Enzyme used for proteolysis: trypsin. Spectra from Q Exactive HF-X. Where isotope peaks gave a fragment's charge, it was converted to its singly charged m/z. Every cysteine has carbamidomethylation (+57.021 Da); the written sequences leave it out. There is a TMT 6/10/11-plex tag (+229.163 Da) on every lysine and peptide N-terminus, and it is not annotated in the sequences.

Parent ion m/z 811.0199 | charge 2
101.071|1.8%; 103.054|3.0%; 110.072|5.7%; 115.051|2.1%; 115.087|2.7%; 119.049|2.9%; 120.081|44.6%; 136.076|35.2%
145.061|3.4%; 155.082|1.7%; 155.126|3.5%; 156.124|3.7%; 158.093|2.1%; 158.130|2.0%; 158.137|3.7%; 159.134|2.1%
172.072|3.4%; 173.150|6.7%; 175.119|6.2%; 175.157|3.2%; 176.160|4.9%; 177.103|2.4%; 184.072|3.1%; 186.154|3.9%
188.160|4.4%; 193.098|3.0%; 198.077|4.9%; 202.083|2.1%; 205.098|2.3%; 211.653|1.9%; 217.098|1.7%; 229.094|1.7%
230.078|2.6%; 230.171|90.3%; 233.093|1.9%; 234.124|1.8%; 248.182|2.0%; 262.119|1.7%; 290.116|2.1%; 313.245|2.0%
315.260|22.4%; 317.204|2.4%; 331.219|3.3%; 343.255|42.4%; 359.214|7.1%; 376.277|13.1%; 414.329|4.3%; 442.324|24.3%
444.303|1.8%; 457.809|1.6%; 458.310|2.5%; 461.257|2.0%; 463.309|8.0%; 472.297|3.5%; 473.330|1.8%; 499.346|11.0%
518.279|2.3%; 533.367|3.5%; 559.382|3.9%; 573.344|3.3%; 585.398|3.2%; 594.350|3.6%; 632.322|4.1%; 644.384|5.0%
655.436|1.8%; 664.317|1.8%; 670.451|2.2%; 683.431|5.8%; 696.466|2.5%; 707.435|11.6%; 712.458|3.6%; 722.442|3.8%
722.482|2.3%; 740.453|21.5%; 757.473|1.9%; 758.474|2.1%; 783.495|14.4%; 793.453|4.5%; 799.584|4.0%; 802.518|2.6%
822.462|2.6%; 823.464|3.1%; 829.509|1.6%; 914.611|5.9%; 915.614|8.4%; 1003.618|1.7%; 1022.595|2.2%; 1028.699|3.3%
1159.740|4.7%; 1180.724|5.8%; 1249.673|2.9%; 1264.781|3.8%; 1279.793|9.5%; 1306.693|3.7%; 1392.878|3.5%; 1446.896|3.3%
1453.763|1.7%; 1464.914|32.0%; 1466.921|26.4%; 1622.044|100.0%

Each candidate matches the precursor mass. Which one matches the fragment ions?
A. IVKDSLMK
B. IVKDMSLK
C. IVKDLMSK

The answer is C. How many b and y ions does each candidate match? 8 for A, 8 for B and 10 for C.

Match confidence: very strong
Fragment annotation: 230.171 (cleaved tag), 315.260 (a1), 343.255 (b1), 376.277 (y1), 414.329 (a2), 442.324 (b2), 457.809 (b4^2), 463.309 (y2), 594.350 (y3), 707.435 (y4), 799.584 (b3), 822.462 (y5), 914.611 (b4)